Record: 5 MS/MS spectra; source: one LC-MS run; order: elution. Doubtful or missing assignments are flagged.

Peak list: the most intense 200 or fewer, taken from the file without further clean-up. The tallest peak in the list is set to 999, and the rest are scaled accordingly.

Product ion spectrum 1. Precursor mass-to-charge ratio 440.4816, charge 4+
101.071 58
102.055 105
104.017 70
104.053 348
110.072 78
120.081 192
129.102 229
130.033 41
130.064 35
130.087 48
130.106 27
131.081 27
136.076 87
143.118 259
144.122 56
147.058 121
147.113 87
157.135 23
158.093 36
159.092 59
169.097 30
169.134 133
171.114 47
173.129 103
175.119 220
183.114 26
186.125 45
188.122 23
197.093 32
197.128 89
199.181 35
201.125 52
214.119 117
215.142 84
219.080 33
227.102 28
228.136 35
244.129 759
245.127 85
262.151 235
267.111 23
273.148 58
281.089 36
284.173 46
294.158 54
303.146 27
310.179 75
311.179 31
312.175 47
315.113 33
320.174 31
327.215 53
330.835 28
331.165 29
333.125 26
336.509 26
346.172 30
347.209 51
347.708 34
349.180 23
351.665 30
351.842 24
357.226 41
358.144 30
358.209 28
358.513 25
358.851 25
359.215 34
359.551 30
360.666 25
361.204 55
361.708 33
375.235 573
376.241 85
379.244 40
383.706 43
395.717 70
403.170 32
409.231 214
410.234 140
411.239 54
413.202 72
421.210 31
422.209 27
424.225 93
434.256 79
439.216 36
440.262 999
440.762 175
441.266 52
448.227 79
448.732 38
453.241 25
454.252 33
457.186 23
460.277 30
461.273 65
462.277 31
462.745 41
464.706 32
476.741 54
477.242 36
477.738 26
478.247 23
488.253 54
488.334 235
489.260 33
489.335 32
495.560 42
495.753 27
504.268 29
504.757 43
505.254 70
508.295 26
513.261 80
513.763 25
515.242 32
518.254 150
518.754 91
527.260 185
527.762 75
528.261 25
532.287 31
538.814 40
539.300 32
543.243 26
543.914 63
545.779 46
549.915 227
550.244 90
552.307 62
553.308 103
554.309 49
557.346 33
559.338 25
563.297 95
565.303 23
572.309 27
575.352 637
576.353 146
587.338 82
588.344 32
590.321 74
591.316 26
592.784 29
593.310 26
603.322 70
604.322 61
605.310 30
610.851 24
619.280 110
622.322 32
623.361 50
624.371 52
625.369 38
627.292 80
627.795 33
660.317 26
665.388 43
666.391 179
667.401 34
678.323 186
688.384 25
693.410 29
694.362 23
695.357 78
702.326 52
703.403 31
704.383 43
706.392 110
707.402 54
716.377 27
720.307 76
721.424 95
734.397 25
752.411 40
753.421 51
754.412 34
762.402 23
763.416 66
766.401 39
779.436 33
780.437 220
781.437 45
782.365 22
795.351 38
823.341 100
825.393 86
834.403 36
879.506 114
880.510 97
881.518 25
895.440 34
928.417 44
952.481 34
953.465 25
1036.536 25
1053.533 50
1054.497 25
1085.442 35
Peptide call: unknown

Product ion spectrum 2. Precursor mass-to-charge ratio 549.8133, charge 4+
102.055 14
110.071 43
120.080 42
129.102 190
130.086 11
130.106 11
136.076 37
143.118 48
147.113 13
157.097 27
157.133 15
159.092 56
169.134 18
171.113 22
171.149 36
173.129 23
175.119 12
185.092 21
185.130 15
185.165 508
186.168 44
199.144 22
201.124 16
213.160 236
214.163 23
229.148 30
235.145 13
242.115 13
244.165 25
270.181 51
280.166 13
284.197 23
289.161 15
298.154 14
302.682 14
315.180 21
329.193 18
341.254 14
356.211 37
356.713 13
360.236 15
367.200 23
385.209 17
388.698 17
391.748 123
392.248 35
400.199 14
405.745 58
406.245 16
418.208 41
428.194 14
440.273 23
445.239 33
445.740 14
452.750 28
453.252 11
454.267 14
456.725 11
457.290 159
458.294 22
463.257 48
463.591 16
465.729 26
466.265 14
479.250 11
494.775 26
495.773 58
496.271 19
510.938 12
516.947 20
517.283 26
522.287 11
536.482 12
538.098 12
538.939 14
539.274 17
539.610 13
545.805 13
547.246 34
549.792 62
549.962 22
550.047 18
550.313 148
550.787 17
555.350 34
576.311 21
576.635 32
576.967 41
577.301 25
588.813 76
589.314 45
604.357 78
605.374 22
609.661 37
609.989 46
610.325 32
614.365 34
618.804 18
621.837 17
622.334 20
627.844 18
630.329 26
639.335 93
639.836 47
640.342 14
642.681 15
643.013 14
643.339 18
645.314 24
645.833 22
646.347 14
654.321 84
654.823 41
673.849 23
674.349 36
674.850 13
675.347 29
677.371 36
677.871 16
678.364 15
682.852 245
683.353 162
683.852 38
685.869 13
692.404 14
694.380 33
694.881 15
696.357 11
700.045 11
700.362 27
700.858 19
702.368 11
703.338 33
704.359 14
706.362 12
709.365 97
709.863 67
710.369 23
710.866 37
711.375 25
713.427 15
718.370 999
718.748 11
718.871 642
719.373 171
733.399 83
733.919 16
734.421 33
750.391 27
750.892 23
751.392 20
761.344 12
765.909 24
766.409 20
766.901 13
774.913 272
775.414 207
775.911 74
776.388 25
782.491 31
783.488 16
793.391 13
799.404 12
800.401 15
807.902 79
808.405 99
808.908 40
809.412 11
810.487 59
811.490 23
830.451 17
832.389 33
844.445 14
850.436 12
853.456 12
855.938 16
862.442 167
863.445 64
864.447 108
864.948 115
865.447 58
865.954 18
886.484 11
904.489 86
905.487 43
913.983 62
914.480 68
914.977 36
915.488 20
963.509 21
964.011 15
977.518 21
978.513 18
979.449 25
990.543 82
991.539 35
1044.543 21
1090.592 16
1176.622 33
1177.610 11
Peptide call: no peptide assigned
Several fragments fit a peptide of similar m/z: VLASTWKEEFPGRK/3 at m/z 549.97, with y1 147.11, b2 213.16, b3 284.20, y3 360.24, y4 457.29, y5 604.36, y6 733.40, y7 862.44, b8 915.49, y8 990.54, b9 1044.54, y9 1176.62

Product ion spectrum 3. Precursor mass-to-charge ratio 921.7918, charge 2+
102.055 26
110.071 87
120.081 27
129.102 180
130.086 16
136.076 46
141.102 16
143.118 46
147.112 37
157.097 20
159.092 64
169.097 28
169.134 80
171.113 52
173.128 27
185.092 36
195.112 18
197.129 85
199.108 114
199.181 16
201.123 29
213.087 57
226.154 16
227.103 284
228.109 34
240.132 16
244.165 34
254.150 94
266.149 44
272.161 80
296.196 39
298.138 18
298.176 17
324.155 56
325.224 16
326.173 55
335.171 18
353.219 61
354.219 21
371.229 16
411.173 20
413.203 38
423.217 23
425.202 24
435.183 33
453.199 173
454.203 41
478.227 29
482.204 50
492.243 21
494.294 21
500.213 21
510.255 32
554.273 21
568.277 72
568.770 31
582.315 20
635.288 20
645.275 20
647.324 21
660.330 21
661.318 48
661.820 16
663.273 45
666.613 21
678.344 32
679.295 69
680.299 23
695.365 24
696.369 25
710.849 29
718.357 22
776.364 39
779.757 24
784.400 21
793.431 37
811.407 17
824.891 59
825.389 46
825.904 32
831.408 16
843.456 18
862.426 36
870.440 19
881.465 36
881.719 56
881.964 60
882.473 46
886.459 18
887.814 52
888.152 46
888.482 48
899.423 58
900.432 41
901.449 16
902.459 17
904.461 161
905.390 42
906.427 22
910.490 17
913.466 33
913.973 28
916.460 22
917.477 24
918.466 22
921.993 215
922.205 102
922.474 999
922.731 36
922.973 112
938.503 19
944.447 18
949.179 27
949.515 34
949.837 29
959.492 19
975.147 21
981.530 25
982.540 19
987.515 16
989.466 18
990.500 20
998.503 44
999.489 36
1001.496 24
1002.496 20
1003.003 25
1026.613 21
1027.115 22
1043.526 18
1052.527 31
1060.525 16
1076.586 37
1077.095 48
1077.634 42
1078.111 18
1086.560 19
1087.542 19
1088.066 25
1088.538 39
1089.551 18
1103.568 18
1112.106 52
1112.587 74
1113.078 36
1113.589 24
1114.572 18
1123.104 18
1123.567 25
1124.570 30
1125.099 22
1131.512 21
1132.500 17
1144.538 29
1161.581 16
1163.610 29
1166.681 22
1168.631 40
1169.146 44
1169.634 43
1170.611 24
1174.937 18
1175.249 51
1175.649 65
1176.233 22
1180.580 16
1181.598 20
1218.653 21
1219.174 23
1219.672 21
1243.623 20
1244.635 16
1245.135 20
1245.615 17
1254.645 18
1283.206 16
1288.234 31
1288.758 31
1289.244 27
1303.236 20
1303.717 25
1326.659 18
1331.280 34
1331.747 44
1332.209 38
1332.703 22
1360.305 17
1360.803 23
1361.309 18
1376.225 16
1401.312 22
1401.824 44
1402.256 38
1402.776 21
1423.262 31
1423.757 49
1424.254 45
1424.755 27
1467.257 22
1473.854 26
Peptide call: unknown

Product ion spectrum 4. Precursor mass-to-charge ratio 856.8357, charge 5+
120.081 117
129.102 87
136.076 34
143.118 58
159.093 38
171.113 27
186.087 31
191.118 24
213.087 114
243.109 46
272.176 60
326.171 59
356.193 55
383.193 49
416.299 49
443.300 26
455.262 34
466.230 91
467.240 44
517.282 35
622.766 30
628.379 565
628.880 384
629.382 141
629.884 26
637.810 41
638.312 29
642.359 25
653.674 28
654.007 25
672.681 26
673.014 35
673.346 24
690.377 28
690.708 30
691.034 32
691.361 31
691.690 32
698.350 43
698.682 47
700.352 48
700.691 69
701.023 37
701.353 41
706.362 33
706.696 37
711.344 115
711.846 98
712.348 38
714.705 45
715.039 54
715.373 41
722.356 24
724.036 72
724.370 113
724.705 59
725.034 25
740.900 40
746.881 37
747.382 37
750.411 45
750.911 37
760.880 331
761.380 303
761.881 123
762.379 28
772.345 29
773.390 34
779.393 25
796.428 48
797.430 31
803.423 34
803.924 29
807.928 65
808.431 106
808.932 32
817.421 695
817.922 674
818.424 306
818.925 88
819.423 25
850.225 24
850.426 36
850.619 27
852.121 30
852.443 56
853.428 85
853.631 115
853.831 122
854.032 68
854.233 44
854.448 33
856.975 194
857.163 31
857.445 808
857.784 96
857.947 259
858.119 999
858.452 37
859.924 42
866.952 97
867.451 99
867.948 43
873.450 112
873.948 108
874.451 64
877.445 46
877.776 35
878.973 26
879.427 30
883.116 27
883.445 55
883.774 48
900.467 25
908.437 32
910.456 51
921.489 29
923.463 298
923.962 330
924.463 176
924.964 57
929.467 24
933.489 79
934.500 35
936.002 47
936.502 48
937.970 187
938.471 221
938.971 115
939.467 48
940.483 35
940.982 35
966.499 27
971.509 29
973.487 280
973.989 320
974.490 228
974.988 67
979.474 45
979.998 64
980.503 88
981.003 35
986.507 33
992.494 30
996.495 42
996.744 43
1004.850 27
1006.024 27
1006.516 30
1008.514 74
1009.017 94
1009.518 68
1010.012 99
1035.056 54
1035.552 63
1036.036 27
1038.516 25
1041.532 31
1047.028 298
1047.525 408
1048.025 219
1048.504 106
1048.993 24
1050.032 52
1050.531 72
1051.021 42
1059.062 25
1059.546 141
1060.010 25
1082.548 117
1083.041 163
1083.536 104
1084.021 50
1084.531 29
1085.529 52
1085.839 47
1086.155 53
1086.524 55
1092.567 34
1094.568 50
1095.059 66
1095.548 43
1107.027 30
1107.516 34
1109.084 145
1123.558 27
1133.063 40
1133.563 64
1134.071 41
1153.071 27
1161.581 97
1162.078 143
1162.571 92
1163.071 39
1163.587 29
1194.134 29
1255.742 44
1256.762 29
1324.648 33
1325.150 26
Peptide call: unidentified

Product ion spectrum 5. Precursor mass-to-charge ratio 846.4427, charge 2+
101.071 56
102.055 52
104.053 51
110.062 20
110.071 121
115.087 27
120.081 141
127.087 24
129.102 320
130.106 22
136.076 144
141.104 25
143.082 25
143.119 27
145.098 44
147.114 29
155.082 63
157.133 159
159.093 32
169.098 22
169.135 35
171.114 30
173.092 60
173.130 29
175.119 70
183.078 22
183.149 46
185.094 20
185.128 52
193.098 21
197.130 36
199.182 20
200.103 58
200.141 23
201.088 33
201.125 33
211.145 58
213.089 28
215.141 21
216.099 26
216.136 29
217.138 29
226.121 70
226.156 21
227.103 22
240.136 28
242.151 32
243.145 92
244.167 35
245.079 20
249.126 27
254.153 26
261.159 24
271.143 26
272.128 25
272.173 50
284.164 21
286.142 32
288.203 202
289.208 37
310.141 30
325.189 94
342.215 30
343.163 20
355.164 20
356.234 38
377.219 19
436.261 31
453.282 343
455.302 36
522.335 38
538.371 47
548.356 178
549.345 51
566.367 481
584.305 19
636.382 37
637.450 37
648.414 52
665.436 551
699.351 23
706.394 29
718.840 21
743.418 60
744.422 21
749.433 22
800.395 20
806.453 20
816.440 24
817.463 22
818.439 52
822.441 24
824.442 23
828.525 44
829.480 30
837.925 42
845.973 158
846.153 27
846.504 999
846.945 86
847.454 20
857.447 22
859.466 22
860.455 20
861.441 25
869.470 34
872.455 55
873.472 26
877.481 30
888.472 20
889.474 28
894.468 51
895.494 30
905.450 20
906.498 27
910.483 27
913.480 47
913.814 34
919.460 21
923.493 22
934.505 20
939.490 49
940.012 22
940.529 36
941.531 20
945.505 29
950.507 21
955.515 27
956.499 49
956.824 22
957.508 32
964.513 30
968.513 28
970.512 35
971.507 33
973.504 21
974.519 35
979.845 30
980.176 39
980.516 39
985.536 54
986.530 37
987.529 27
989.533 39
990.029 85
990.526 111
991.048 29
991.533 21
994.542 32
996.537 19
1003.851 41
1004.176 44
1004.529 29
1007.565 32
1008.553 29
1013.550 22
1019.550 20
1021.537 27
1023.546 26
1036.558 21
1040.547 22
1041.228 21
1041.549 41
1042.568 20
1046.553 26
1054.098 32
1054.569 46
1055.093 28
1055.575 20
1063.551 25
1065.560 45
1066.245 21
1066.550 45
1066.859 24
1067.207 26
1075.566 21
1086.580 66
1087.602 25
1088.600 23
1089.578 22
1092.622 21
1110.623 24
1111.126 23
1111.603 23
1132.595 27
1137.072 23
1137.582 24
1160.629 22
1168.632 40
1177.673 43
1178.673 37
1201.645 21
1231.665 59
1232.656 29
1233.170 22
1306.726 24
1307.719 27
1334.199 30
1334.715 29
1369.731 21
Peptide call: unidentified

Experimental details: The sample derives from Akkermansia muciniphila ATCC BAA-835. Conditions of this sample: strain: MucT (ATCC BAA-835); material: cells; medium: basal medium; treatment: vehicle control; time: 12 h. The protease here was trypsin. Precursors were fragmented using HCD; instrument: Orbitrap Exploris 480.